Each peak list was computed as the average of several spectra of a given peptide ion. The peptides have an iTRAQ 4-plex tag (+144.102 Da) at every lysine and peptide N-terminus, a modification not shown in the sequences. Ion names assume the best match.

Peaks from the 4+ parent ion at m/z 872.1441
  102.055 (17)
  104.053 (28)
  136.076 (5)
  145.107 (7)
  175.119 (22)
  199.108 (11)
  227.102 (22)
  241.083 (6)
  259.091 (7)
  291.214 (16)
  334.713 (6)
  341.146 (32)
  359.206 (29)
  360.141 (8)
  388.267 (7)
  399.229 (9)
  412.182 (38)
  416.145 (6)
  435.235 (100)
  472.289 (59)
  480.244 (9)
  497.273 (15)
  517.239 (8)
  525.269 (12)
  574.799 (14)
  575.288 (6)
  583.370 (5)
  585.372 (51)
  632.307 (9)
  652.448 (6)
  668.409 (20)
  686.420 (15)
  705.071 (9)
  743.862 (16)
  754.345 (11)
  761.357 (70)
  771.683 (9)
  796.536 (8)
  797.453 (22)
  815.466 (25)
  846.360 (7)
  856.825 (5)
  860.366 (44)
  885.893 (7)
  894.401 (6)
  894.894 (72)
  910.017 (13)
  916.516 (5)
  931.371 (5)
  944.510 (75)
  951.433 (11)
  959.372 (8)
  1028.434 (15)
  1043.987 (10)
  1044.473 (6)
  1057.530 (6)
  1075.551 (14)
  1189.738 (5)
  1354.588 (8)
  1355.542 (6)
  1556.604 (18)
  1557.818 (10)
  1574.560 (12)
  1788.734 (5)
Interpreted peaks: y1+ +R = 175.119; y3+ +PY = 435.235; y6+ +PND = 761.357; y8++ +KD = 574.799; y9++ +D = 632.307; y11++ +ED = 754.345; b2+ +VD = 359.206; b3+ +I = 472.289; b4+ +I = 585.372; b5+ +T = 686.420; b6+ +E = 815.466; b7+ +E = 944.510; b8+ +M = 1075.551; y13-H3PO4++ = 846.360; y14-H3PO4++ = 894.894; y15-H3PO4++ = 951.433; y17-H3PO4++ = 1043.987; b5-H2O+ = 668.409; b6-H2O+ = 797.453; b8-H2O+ = 1057.530; b21-NH3++ = 1354.588; a7+ = 916.516; internal PE-CO = 199.108; internal PE = 227.102; internal EE-H2O = 241.083; internal EE = 259.091; internal PEN = 341.146; internal TEE = 360.141; internal PENA = 412.182; internal PENAL = 525.269; Imm-E = 102.055; Imm-M = 104.053; Imm-Y = 136.076; intact tag = 145.107; y17-H3PO4++ M+1 = 1044.473
Interpretation: VDIITEEMPENALPS[+79.9663]DEDDKDPNDPYR - near certain, 99%
Modifications: phosphorylation on S15 | Calculated monoisotopic mass: 3484.5473 Da | Bond coverage: 13 of 26 | Species: Mus musculus

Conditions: Sample origin: Mus musculus. Peptide fragmentation: HCD.